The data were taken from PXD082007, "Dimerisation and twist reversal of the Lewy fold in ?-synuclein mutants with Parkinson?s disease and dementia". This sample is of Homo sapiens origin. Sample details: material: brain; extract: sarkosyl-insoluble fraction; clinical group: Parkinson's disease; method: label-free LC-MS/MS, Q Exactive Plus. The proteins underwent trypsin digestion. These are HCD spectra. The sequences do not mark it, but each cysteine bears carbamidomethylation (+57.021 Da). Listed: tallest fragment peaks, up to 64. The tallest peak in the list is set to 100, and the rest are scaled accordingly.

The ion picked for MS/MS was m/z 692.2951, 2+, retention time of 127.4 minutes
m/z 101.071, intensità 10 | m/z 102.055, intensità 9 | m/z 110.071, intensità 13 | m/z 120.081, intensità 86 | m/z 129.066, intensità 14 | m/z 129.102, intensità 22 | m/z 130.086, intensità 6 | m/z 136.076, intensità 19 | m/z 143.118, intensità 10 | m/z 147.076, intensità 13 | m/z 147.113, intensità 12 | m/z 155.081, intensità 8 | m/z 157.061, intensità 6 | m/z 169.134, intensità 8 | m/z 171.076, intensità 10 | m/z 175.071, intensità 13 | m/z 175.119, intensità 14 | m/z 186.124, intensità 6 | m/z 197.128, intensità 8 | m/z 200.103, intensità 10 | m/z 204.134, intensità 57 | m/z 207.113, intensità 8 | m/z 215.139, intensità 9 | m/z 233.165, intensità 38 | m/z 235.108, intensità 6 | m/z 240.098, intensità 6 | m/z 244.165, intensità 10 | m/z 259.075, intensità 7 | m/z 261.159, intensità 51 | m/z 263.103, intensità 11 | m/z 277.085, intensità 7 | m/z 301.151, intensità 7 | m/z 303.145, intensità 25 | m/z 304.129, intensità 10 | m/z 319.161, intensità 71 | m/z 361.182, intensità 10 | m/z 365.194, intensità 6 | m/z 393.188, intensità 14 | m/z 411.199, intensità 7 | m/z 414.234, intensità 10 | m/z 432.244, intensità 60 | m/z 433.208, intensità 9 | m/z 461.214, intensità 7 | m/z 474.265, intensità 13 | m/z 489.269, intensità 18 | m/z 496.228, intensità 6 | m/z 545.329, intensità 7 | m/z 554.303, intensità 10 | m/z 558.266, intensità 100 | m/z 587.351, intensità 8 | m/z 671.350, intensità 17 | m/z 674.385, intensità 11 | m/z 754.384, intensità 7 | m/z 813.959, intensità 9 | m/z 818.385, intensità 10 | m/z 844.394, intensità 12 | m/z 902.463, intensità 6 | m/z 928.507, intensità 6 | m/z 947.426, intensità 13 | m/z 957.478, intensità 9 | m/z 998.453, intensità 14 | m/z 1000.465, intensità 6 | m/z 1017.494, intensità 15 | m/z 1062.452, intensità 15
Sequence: SSFDEM(ox)LPGTHF (prob. 99%)
Molecular formula: C61H86N14O21S; Mass error: -4.1 ppm; Bonds covered: 8 of 11; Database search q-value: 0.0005; Organism: Homo sapiens; Peptide ends: one end was not made by the enzyme
Ions assigned:
m/z 101.071, intensità 10 [none] | m/z 102.055, intensità 9 [imm(E)] | m/z 110.071, intensità 13 [imm(H)] | m/z 120.081, intensità 86 [imm(F)] | m/z 129.066, intensità 14 [none] | m/z 129.102, intensità 22 [none] | m/z 130.086, intensità 6 [none] | m/z 136.076, intensità 19 [none] | m/z 143.118, intensità 10 [none] | m/z 147.076, intensità 13 [a2] | m/z 147.113, intensità 12 [none] | m/z 155.081, intensità 8 [none] | m/z 157.061, intensità 6 [b2-H2O] | m/z 169.134, intensità 8 [none] | m/z 171.076, intensità 10 [none] | m/z 175.071, intensità 13 [b2] | m/z 175.119, intensità 14 [none] | m/z 186.124, intensità 6 [none] | m/z 197.128, intensità 8 [none] | m/z 200.103, intensità 10 [none] | m/z 204.134, intensità 57 [none] | m/z 207.113, intensità 8 [none] | m/z 215.139, intensità 9 [none] | m/z 233.165, intensità 38 [none] | m/z 235.108, intensità 6 [none] | m/z 240.098, intensità 6 [none] | m/z 244.165, intensità 10 [none] | m/z 259.075, intensità 7 [none] | m/z 261.159, intensità 51 [none] | m/z 263.103, intensità 11 [none] | m/z 277.085, intensità 7 [none] | m/z 301.151, intensità 7 [none] | m/z 303.145, intensità 25 [y2] | m/z 304.129, intensità 10 [b3-H2O] | m/z 319.161, intensità 71 [none] | m/z 361.182, intensità 10 [none] | m/z 365.194, intensità 6 [none] | m/z 393.188, intensità 14 [internal PGTH] | m/z 411.199, intensità 7 [none] | m/z 414.234, intensità 10 [none] | m/z 432.244, intensità 60 [none] | m/z 433.208, intensità 9 [none] | m/z 461.214, intensità 7 [y4] | m/z 474.265, intensità 13 [none] | m/z 489.269, intensità 18 [none] | m/z 496.228, intensità 6 [none] | m/z 545.329, intensità 7 [none] | m/z 554.303, intensità 10 [none] | m/z 558.266, intensità 100 [y5] | m/z 587.351, intensità 8 [none] | m/z 671.350, intensità 17 [y6] | m/z 674.385, intensità 11 [none] | m/z 754.384, intensità 7 [y7-CH4SO] | m/z 813.959, intensità 9 [none] | m/z 818.385, intensità 10 [y7] | m/z 844.394, intensità 12 [none] | m/z 902.463, intensità 6 [none] | m/z 928.507, intensità 6 [none] | m/z 947.426, intensità 13 [y8] | m/z 957.478, intensità 9 [none] | m/z 998.453, intensità 14 [y9-CH4SO] | m/z 1000.465, intensità 6 [none] | m/z 1017.494, intensità 15 [none] | m/z 1062.452, intensità 15 [y9]